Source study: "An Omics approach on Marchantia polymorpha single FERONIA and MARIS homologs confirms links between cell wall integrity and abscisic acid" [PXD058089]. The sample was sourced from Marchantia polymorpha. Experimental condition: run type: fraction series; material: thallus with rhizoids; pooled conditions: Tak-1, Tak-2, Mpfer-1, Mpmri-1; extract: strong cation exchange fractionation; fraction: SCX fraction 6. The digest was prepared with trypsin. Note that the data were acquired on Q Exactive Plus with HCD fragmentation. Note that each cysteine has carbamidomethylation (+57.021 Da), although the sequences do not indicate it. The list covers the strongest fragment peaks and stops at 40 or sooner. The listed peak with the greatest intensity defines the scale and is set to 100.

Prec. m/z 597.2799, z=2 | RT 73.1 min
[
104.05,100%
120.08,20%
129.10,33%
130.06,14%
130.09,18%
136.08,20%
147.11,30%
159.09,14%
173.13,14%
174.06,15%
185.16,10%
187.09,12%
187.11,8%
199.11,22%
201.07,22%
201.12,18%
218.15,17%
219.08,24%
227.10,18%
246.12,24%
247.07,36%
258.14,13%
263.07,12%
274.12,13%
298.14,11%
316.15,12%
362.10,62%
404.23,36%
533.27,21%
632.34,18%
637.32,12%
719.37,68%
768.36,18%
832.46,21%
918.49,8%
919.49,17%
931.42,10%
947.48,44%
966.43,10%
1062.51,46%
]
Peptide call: MDDLSVEWAK
How sure: confident, 99%
Precursor error: +1.5 ppm; Matched intensity: 65%; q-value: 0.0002; Order not shown by the fragments: none
Annotation: 104.05 imm M, 129.10 y1-H2O, 130.09 y1-NH3, 147.11 y1, 159.09 imm W, 187.11 internal SV, 201.12 y2-NH3, 218.15 y2, 219.08 a2, 247.07 b2, 362.10 b3, 404.23 y3, 533.27 y4, 632.34 y5, 719.37 y6, 832.46 y7, 947.48 y8, 1062.51 y9